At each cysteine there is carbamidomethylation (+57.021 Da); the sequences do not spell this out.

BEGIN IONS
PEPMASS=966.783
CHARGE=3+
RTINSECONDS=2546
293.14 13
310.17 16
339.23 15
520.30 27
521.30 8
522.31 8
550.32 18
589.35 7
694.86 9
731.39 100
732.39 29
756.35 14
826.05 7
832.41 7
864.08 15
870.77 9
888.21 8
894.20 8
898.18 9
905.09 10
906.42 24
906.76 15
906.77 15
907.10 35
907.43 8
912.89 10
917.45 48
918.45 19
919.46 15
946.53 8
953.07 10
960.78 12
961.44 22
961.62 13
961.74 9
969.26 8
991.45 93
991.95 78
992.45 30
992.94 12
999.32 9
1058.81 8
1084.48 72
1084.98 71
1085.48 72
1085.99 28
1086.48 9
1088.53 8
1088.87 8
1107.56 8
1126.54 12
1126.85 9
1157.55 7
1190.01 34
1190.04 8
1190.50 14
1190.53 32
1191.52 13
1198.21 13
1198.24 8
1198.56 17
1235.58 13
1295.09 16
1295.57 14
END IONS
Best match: TDHSDAGADELGEVIKDDIWPNPLQY
How sure: strong, 90%
Modified residues: none
Molecular formula: C127H188N32O46
Calculated monoisotopic mass: 2897.3355 Da
Matched intensity: 41%
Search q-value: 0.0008
Taxon: Homo sapiens
Measured neutral mass: 2897.327 Da
Peak labels: [(293.14, "y2-NH3"), (310.17, "y2"), (520.30, "y4"), (521.30, "y4+i"), (694.86, "y11²⁺"), (731.39, "y6"), (732.39, "y6+i"), (826.05, "b23³⁺"), (864.08, "b24³⁺"), (894.20, "y15²⁺"), (906.77, "b25³⁺"), (917.45, "y7"), (918.45, "y7+i"), (991.45, "b19²⁺"), (999.32, "b10"), (1084.48, "b20²⁺"), (1190.01, "b22²⁺"), (1295.09, "b24²⁺")]

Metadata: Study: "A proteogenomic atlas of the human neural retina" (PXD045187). The analysed material came from Homo sapiens. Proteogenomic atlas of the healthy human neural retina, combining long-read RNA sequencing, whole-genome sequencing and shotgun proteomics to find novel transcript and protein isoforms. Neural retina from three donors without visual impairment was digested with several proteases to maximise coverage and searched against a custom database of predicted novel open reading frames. Digestion of the proteins employed chymotrypsin. What were the spectra measured on? timsTOF Pro 2. Fragment m/z values are accurate only to about 0.5.